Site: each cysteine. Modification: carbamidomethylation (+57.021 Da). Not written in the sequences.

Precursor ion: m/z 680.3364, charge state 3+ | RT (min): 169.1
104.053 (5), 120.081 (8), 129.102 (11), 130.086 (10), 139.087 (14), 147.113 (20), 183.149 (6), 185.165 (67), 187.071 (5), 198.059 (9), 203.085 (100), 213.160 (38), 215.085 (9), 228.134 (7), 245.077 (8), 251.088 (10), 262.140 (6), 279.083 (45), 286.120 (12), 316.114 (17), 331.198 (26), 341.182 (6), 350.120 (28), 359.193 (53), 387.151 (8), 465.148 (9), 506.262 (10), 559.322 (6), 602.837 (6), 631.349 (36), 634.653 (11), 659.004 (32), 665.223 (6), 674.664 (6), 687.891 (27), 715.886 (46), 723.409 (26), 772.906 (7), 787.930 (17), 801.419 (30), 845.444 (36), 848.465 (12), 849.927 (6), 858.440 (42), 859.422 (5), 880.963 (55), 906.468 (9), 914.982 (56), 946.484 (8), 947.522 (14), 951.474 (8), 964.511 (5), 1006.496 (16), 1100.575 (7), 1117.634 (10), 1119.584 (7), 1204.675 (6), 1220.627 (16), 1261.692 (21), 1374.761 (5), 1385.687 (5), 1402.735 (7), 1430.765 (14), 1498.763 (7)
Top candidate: M[Oxidation]MADEALGSGLVSRVFPDK (fair); MM[Oxidation]ADEALGSGLVSRVFPDK (speculative)
Same sequence; the site is what is uncertain.
Taxon: Homo sapiens
Precursor neutral mass: 2037.987 Da
Peak annotations for the first candidate: internal MA (203.085), internal LV-CO (185.165), y17 2+ (880.963), y3 (359.193), b2 (279.083), internal LV (213.160), y16 2+ (845.444), y12 2+ (631.349), parent-CH4SO 3+ (659.004), b3 (350.120), y13 2+ (687.891), y14 2+ (723.409), y12 (1261.692), y1 (147.113), internal ADE (316.114), y15 2+ (787.930), y7 (848.465), b3-CH4SO (286.120), y1-H2O (129.102), y4 (506.262), y1-NH3 (130.086), y10 (1117.634), a2 (251.088), b2-CH4SO (215.085), b4 (465.148), imm. F (120.081), internal ADEA (387.151), y18 2+ (946.484), internal DE (245.077), y11 2+ (602.837), y2 (262.140), y11 (1204.675), parent-NH3 3+ (674.664), y10 2+ (559.322), b6 (665.223), y3-H2O (341.182), internal AD (187.071), imm. M (104.053)

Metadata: Sample: Homo sapiens. Conditions of this sample: method: Q Exactive, LC-MS/MS. The proteins had been digested by trypsin. MS/MS fragmentation: HCD.